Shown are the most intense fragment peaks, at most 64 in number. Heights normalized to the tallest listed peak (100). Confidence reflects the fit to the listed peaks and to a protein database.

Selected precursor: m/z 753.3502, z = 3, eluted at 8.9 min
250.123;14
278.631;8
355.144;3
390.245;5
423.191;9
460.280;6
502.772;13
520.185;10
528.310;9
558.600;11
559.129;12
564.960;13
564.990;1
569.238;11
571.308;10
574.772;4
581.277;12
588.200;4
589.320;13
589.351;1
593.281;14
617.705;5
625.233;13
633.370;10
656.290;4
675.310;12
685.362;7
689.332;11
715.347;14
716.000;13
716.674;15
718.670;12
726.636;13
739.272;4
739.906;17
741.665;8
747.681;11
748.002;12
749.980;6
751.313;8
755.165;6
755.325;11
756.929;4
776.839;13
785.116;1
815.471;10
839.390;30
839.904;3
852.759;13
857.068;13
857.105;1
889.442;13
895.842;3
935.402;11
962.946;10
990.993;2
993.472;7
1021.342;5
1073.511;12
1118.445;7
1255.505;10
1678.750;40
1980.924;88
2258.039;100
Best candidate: NYGFVHYEDEESAKEAIEK - good
Theoretical neutral mass: 2257.0175 Da
Precursor mass error: +5.0 ppm
Cleavages seen: 7 of 18
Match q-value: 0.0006
From protein: Polyadenylate-binding protein (PABP, A0A0Z0AZG6)
Protein's organism: Plasmodium berghei
Neutral mass: 2257.029 Da
Ions assigned: a2 250.12, y4 460.28, y9^2 502.77, y5-18 571.31, b5 581.28, y5 589.32, y12^2 689.33, parent-17^3 747.68, y14^2 839.39, b16^2 935.40, y17 1980.92, parent 2258.04

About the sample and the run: The protein sample was treated with trypsin for digestion.